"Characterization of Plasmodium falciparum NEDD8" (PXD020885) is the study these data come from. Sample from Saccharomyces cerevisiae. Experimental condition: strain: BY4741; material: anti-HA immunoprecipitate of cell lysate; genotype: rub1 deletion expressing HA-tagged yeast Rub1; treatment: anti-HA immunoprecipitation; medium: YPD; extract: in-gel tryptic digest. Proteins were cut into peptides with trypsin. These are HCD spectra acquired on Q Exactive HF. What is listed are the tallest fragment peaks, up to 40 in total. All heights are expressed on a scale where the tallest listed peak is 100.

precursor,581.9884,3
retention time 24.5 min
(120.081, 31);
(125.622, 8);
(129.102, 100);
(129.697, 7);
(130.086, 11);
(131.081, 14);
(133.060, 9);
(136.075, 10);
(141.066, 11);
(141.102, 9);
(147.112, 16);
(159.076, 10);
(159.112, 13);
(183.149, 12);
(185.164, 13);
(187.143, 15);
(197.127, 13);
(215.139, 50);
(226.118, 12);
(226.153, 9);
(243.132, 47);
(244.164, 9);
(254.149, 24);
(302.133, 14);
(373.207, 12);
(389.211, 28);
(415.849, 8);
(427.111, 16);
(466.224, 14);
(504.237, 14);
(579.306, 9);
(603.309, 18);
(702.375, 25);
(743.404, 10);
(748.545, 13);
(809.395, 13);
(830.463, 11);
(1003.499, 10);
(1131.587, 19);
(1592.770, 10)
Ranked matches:
1. GTIEIVSDVKVVDAGNK (confidence 0.99)
Mods: none | Explained intensity: 46% | Source protein: Large ribosomal subunit protein uL10 (RPP0, P05317) | Residues: 148-164
Peaks accounted for: {"y1-18": 129.10, "y1-17": 130.09, "y2(2+)": 131.08, "b2-18": 141.07, "y1": 147.11, "b2": 159.08, "a3": 244.16, "b3-18": 254.15, "internal-VSD": 302.13, "y4": 389.21, "y5": 504.24, "y6": 603.31, "y7": 702.38, "y8": 830.46, "y11": 1131.59}